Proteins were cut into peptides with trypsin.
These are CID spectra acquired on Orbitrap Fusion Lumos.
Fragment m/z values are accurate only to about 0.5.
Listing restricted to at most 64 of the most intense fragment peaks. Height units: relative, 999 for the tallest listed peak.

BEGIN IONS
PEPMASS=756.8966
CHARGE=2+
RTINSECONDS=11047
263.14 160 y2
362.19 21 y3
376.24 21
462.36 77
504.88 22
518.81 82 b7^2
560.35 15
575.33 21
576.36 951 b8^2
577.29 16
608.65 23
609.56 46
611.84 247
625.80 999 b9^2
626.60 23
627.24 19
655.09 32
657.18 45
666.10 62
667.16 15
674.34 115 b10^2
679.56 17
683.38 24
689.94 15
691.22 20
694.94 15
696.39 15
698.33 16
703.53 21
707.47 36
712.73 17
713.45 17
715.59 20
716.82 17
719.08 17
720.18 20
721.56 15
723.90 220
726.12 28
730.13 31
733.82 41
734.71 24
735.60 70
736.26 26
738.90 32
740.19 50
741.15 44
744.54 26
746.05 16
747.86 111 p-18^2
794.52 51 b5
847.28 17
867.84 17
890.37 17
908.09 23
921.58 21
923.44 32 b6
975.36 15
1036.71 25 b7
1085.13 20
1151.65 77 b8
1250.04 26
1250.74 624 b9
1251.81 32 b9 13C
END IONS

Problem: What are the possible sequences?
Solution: [TMT6plex]-ENALHELDVPF
Probability: 0.99